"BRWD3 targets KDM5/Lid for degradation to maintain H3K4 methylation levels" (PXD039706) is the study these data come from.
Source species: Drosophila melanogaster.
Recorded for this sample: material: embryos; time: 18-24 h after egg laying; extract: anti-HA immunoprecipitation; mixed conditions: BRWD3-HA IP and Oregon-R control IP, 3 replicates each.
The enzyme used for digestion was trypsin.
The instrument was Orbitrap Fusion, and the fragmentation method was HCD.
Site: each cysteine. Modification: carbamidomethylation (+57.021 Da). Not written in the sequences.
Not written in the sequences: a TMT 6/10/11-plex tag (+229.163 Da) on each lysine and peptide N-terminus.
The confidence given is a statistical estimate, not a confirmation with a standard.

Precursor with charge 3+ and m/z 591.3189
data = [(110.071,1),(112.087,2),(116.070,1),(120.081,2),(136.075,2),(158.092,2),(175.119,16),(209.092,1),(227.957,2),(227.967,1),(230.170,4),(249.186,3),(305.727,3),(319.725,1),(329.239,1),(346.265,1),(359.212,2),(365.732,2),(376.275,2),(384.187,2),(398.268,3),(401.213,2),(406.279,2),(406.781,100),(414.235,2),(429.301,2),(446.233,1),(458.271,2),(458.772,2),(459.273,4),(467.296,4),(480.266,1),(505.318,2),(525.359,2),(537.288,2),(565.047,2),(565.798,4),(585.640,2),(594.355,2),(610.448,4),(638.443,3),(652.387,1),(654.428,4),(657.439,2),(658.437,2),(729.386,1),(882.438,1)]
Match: RPQFSNNGLQPER (fairly high)
Formula: C73[13C]4H123N24[15N]O23
Neutral mass: 1770.935 Da
Interpreted peaks: {"y1": 175.12, "b8 2+": 565.80, "whole tag": 230.17, "y3": 401.21, "imm(F)": 120.08, "precursor-NH3 3+": 585.64, "b3-NH3": 594.36, "b7 2+": 537.29, "y1-NH3": 158.09, "b5-H2O 2+": 414.24, "imm(R-NH3)": 112.09, "y3-NH3": 384.19, "b6 2+": 480.27}